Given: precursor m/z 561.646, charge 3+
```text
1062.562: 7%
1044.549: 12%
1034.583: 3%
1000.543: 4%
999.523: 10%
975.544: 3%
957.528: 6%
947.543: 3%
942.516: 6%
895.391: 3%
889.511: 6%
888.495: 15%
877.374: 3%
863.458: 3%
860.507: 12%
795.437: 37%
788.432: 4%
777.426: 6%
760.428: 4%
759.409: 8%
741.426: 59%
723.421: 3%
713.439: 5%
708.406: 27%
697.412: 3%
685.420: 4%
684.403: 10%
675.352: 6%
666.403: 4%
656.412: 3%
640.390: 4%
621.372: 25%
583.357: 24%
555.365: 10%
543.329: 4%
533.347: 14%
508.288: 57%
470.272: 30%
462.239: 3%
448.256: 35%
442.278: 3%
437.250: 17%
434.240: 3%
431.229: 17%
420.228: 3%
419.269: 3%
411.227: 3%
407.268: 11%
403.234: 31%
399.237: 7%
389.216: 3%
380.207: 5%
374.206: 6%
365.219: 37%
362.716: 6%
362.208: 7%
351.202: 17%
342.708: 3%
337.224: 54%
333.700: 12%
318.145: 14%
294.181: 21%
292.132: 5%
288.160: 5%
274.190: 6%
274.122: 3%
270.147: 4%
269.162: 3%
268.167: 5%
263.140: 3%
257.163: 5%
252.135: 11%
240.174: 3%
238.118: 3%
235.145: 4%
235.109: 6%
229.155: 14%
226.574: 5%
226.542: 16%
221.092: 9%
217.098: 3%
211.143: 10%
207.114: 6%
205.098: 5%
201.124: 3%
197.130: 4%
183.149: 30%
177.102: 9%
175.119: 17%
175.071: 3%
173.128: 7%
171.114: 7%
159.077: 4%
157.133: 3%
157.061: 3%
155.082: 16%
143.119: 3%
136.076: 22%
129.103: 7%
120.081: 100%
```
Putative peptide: RIEAITGFSSLAYVR, probability 99%
Share of listed intensity explained: 54% | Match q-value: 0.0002 | Species: Fervidobacterium changbaicum
Identified fragments: 120.081 -> immonium F, 741.426 -> b7, 508.288 -> y4, 795.437 -> y7, 470.272 -> b4, 708.406 -> y6, 621.372 -> y5, 583.357 -> b5, 136.076 -> immonium Y, 437.250 -> y3, 175.119 -> y1, 888.495 -> b8, 333.700 -> b6-H2O++, 1044.549 -> b10-H2O, 555.365 -> a5, 684.403 -> b6, 999.523 -> y9, 177.102 -> internal GF-CO, 1062.562 -> b10, 173.128 -> internal SL-CO, 399.237 -> b3, 362.208 -> b7-H2O++, 274.190 -> y2, 777.426 -> y7-H2O, 207.114 -> internal FS-CO, 957.528 -> b9-H2O, 235.109 -> internal FS, 942.516 -> y8, 257.163 -> y2-NH3, 292.132 -> internal GFS, 205.098 -> internal GF, 159.077 -> internal TG, 666.403 -> b6-H2O, 235.145 -> internal YV-CO, 442.278 -> a4, 263.140 -> internal YV, 175.071 -> internal SS, 274.122 -> internal GFS-H2O, 656.412 -> a6, 389.216 -> y7-H2O++, 342.708 -> b6++, 723.421 -> b7-H2O, 420.228 -> y3-NH3, 201.124 -> internal SL, 217.098 -> internal FS-H2O, 157.061 -> internal SS-H2O

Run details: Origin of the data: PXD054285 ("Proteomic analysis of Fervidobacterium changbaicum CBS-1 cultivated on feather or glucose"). The biological source of the sample is Fervidobacterium changbaicum. Recorded for this sample: strain: CBS-1; genome: CP026721. Cleaved with trypsin. The instrument in this experiment was Orbitrap Exploris 480.